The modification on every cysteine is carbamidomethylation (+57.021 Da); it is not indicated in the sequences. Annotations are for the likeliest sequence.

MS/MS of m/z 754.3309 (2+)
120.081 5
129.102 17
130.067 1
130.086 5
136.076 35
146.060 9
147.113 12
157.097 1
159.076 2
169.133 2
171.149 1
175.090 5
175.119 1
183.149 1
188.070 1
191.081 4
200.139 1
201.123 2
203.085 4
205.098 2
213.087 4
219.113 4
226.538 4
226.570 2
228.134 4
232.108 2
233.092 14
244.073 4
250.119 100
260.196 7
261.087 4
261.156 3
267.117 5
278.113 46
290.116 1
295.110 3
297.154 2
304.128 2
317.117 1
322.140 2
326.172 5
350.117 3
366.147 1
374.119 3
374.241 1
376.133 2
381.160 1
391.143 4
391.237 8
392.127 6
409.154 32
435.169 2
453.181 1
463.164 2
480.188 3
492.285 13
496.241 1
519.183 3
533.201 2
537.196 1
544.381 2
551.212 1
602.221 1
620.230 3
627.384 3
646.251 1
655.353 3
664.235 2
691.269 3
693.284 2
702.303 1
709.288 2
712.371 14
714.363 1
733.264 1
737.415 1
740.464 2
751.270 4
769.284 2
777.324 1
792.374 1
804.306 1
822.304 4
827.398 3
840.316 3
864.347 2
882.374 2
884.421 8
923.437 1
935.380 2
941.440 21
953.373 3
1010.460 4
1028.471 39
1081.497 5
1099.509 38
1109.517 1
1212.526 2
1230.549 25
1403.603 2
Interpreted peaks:
y1 147.11
y2 260.20
y3 391.24
y4 492.29
y5 655.35
y6 712.37
y7 827.40
y8 884.42
y9 941.44
y10 1028.47
y11 1099.51
y12 1230.55
b2 278.11
b3 409.15
b4 480.19
y1-H2O 129.10
y1-NH3 130.09
y9-H2O 923.44
y10-H2O 1010.46
y11-H2O 1081.50
b2-NH3 261.09
b3-H2O 391.14
b3-NH3 392.13
b4-NH3 463.16
b7-NH3 664.24
a2 250.12
a3 381.16
internal-AS 159.08
internal-MA-CO 175.09
internal-MA 203.09
internal-YM-CO 267.12
internal-MAS 290.12
internal-YM 295.11
internal-GYT-H2O 304.13
internal-GYT 322.14
internal-YMA 366.15
internal-YMAS 453.18
immonium Y 136.08
Sequence: NYMASGGDGYTMLK (confidence 0.99)
Monoisotopic mass: 1506.6483 Da
Bonds covered: 12 of 13
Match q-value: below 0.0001
Taxon: Fervidobacterium pennivorans
Precursor neutral mass: 1506.647 Da
Cleavage: one end was not made by the enzyme

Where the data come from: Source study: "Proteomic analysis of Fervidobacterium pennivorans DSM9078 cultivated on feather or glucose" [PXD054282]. The sample was obtained from Fervidobacterium pennivorans DSM 9078. The sample: strain: DSM 9078; genome: CP003260. enzyme=trypsin. Instrument: Orbitrap Exploris 480.